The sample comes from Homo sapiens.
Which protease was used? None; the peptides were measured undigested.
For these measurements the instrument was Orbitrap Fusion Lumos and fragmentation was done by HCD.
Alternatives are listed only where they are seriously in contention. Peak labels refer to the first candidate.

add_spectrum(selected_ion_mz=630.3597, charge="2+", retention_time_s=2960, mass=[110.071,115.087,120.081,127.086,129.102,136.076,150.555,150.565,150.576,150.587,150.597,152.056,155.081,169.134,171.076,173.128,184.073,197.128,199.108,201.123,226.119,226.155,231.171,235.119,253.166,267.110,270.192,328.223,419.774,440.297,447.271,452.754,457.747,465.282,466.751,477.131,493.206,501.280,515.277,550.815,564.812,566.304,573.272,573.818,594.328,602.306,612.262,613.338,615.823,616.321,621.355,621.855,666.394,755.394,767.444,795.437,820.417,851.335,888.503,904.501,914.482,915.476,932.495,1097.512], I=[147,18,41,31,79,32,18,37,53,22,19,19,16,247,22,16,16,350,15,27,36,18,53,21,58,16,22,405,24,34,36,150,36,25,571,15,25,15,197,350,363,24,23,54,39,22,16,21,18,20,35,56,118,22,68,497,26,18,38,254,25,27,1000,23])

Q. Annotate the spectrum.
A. 231.171 (y(2) +VL) | 328.223 (y(3) +P) | 465.282 (y(4) +H) | 594.328 (y(5) +E) | 820.417 (y(7) +PE) | 573.818 (y(10)^2+ +RVA) | 270.192 (b(2) +LR) | 440.297 (b(4) +VA) | 666.394 (b(6) +PE) | 795.437 (b(7) +E) | 932.495 (b(8) +H) | 466.751 (b(8)^2+) | 515.277 (b(9)^2+ +P) | 564.812 (b(10)^2+ +V) | 447.271 (y(4)-18) | 253.166 (b(2)-17) | 914.482 (b(8)-18) | 915.476 (b(8)-17) | 457.747 (b(8)-18^2+) | 767.444 (a(7)) | 904.501 (a(8)) | 621.355 (parent-18^2+) | 169.134 (int. PV-28) | 197.128 (int. PV) | 235.119 (int. HP) | 267.110 (int. EH) | 493.206 (int. PEEH) | 110.071 (immonium H)

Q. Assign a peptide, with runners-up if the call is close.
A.
1. LRVAPEEHPVL, 0.99

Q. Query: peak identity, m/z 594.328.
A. The peak at m/z 594.328 is the ion y(5), which here means the last 5 residues (EHPVL), charge 1+.

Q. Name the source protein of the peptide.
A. Actin, cytoplasmic 2 (ACTG1, P63261), residues 94 to 104 (not unique: other genes encoding it, 2).

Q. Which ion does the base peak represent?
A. The ion b(8) gives the peak at m/z 932.495; it corresponds to the first 8 residues (LRVAPEEH), charge 1+.